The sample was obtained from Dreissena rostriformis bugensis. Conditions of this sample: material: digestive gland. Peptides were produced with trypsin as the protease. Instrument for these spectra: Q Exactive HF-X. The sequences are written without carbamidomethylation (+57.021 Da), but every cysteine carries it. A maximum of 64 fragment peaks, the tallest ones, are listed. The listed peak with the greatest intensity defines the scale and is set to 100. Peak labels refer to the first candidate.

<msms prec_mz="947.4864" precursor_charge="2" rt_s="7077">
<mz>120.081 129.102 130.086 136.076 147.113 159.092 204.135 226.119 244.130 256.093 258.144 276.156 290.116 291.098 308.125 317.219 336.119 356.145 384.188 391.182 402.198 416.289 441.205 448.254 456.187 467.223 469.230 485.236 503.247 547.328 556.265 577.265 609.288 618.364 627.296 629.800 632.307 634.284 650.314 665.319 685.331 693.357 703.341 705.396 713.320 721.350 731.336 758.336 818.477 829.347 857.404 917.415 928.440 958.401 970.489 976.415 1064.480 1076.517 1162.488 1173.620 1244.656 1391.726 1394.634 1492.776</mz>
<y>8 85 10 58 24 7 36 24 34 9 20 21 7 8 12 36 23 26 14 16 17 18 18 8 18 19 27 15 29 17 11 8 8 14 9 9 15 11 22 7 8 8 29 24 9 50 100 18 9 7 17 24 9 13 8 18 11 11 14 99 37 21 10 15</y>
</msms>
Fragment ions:
147.113,y1+
204.135,y2+
317.219,y3+
416.289,y4+
547.328,y5+
618.364,y6+
705.396,y7+
818.477,y8+
1173.620,y11+
1244.656,y12+
1391.726,y13+
1492.776,y14+
402.198,b4+
503.247,b5+
650.314,b6+
721.350,b7+
129.102,y1-H2O+
130.086,y1-NH3+
256.093,b3-H2O+
384.188,b4-H2O+
485.236,b5-H2O+
632.307,b6-H2O+
703.341,b7-H2O+
629.800,b12-H2O++
665.319,b13-H2O++
731.336,b14-NH3++
693.357,a7+
244.130,int. DK
290.116,int. SAM
356.145,int. PEE
448.254,int. KTFA
469.230,int. PEEI
556.265,int. PEEIS
627.296,int. PEEISA
120.081,imm F
Call: GTDKTFAPEEISAMVLGK
Reliability: 0.99
Other possibilities: n/a
PTMs: none
Formula: C83H136N20O28S
Theoretical neutral mass: 1892.9554 Da
Intensity explained: 67%